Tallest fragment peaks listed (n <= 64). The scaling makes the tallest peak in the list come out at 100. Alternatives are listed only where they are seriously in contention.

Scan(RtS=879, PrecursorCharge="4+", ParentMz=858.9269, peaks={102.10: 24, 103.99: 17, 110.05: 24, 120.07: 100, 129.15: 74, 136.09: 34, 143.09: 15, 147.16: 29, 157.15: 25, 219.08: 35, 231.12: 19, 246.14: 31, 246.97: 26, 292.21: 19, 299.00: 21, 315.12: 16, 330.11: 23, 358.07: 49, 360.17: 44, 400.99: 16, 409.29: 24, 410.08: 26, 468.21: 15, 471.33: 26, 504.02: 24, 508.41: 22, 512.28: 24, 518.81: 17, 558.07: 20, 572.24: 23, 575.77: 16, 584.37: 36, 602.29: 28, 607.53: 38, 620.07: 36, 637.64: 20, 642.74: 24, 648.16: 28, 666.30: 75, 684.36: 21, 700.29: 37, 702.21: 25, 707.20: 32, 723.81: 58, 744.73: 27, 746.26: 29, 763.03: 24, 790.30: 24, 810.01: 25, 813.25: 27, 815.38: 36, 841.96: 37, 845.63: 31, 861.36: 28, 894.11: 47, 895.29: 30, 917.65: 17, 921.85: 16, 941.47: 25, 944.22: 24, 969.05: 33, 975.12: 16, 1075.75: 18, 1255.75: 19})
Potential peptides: {"KFM[Oxidation]QDPMEIFVDDETKLTLHGLQQYYVK": "98%"}
PTMs: oxidation on M3
Monoisotopic mass: 3431.6782 Da
Mass error: +0.1 ppm
Explained intensity: 36%
Cleavages seen: 11 of 27
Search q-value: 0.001
Order taken from the database: K1-D5, P6-E8, I9-F10, D12-T15, K16-G21, L22-Q23
Fragment ions:
m/z 147.16: y_1
m/z 246.14: y_2
m/z 409.29: y_3
m/z 572.24: y_4
m/z 700.29: y_5
m/z 941.47: y_7
m/z 471.33: y_7(2+)
m/z 684.36: y_17(3+)
m/z 1075.75: y_18(2+)
m/z 666.30: b_5
m/z 512.28: b_8(2+)
m/z 642.74: b_10(2+)
m/z 921.85: b_15(2+)
m/z 129.15: y_1-H2O
m/z 648.16: b_5-H2O
m/z 746.26: b_6-NH3
m/z 103.99: imm. M
m/z 110.05: imm. H
m/z 120.07: imm. F
m/z 136.09: imm. Y

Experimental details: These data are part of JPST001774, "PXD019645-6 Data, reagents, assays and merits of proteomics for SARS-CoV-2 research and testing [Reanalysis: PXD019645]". The data also support Vero E6 genome annotation and spectral libraries for DIA and PRM assays of viral proteins. Digestion protease: trypsin. The measurements were made on Orbitrap Fusion Lumos. Fragment masses are of low resolution, good to about 0.5 m/z.